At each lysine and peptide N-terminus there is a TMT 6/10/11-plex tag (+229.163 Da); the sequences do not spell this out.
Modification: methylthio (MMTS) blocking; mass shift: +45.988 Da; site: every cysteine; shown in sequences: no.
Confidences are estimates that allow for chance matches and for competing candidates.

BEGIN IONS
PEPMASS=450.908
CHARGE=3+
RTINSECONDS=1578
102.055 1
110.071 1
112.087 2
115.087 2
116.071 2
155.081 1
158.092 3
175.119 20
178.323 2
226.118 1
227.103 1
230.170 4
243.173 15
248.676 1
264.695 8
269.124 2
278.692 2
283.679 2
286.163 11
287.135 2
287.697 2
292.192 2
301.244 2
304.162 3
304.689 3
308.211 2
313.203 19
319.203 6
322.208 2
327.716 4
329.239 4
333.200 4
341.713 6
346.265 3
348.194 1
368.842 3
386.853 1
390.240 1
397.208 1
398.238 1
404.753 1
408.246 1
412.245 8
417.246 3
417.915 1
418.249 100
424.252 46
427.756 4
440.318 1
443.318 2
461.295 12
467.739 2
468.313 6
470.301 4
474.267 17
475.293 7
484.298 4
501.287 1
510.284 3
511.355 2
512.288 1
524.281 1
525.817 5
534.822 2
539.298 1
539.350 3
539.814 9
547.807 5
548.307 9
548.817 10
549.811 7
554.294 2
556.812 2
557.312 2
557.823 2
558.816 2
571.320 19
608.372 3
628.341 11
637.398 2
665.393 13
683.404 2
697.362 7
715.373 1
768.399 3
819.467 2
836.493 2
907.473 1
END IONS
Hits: {"VRAS[Phospho]GPGLER": "near certain, 99%"}
Formula: C51[13C]4H97N17[15N]O19P; Backbone bonds with an ion: 9 of 9; Source protein: Filamin-C (Flnc, Q8VHX6); Location: 1159-1168; Organism: Mus musculus; Order taken from the database: none
Assigned peaks:
102.055,imm. E
112.087,imm. R-NH3
155.081,int GP
158.092,y1-NH3
175.119,y1
230.170,tag ion
243.173,b2(2+)
278.692,b3(2+)
286.163,y5(2+)
287.135,y2-NH3
301.244,a1
304.162,y2
313.203,b4-H3PO4(2+)
329.239,b1
341.713,b5-H3PO4(2+)
390.240,b6-H3PO4(2+)
397.208,int PGLE
417.246,y3
418.249,precursor-H3PO4(3+)
467.739,b7(2+)
468.313,b2-NH3
474.267,y4
475.293,b8-H3PO4(2+)
524.281,b8(2+)
539.350,b3-NH3
539.814,b9-H3PO4(2+)
554.294,y5-NH3
571.320,y5
628.341,y6
697.362,y7-H3PO4
768.399,y8-H3PO4
836.493,b7-H3PO4

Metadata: Sample from Mus musculus. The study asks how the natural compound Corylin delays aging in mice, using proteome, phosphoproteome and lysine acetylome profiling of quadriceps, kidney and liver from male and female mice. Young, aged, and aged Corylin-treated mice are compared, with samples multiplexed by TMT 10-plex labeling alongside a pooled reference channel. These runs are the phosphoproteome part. Sample conditions: strain: C57BL/6J; material: quadriceps muscle; extract: TiO2 phosphopeptide enrichment (acetyl-lysine flow-through); sex: male; mixed groups: young, aged, aged + Corylin, pooled reference. Protease: trypsin. Instrument used: Orbitrap Fusion Lumos.